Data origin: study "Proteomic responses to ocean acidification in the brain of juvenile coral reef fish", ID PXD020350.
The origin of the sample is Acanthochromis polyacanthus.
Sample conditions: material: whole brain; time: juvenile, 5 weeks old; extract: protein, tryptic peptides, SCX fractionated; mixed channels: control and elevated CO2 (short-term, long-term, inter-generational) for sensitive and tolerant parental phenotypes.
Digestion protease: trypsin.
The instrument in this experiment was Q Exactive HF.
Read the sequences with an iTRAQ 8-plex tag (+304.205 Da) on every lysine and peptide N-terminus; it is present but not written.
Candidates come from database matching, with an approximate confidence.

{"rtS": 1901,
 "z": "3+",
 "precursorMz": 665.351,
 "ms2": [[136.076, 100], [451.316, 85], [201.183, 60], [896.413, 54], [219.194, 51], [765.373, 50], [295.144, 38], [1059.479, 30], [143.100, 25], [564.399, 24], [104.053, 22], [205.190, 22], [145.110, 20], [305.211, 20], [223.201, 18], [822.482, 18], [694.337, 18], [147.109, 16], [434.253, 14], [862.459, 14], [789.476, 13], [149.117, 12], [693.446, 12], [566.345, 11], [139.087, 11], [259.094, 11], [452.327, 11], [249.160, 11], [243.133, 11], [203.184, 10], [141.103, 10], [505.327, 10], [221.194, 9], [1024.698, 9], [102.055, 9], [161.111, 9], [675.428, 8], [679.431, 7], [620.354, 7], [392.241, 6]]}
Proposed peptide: EMEAMYIEELK
Match confidence: 0.99
Mods: only the fixed ones; Explained intensity: 54%; Cleavages seen: 9 of 10; Measured neutral mass: 1993.031 Da
Ions assigned: 451.32 [y1 +K] | 564.40 [y2 +L] | 693.45 [y3 +E] | 822.48 [y4 +E] | 434.25 [b1 +E] | 694.34 [b3 +ME] | 765.37 [b4 +A] | 896.41 [b5 +M] | 1059.48 [b6 +Y] | 675.43 [y3-H2O] | 243.13 [internal-IE] | 259.09 [internal-EE] | 102.06 [immonium E] | 104.05 [immonium M] | 136.08 [immonium Y] | 305.21 [tag ion]